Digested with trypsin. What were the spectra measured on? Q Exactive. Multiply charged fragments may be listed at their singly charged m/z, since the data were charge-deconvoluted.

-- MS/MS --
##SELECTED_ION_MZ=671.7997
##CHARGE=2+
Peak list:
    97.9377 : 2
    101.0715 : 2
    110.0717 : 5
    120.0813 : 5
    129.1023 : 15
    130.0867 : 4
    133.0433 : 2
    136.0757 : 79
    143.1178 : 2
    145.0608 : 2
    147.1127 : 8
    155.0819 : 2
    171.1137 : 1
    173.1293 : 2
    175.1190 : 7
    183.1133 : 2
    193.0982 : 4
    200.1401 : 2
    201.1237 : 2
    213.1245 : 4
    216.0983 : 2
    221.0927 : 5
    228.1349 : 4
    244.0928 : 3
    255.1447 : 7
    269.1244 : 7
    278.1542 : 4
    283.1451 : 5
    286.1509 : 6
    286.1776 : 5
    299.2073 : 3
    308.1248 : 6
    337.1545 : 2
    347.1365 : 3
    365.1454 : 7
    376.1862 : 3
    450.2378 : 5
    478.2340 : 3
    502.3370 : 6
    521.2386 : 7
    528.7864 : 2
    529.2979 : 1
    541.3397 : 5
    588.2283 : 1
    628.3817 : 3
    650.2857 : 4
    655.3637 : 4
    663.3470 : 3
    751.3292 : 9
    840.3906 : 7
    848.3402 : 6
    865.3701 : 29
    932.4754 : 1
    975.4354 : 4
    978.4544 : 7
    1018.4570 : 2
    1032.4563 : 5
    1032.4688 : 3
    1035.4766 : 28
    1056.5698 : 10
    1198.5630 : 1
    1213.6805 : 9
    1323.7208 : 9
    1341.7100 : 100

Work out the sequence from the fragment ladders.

For precursor m/z 671.7997 and charge 2+: neutral mass 1341.585 Da.

We read the y series from the C-terminus, starting from water plus a proton (19.018):
y1 147.1127: +128.0949 = K
y2 278.1542: +131.0415 = M
y4 521.2386: +243.0844 = possibly D + Q, or E + N, or G + W
y5 650.2857: +129.0471 = E
y6 751.3292: +101.0435 = T
y7 865.3701: +114.0409 = N
y8 978.4544: +113.0843 = L/I
y9 1035.4766: +57.0222 = G
End of the y ladder to MH+: 307.12 = possibly C(+57.02) + F

The b series goes from the N-terminus, and its starting value is a proton (1.007):
b2 145.0608: +144.0535 = possibly G + S
b3 308.1248: +163.0640 = Y
b4 365.1454: +57.0206 = G
b5 478.2340: +113.0886 = L/I

Reading, N- to C-terminus: <gap 144.0535>YGLNTE<gap 243.0844>MK (unresolved stretches are given as masses). Any L could be I.

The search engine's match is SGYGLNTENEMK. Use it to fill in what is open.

SG weighs 144.053, for the gap of 144.0535.
NE weighs 243.086, for the gap of 243.0844.
Its calculated mass is 1341.587 Da, and the precursor gives 1341.585.

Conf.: near certain
Assigned peaks:
147.11 → y(1)
278.15 → y(2)
521.24 → y(4)
650.29 → y(5)
751.33 → y(6)
865.37 → y(7)
978.45 → y(8)
1035.48 → y(9)
145.06 → b(2)
308.12 → b(3)
365.15 → b(4)
478.23 → b(5)
129.10 → y(1)-H2O
130.09 → y(1)-NH3
848.34 → y(7)-NH3
1018.46 → y(9)-NH3
347.14 → b(4)-H2O
450.24 → a(5)
143.12 → int GL-CO
171.11 → int GL
193.10 → int GY-CO
200.14 → int LN-CO
216.10 → int NT
221.09 → int GY
228.13 → int LN
244.09 → int EN
136.08 → imm Y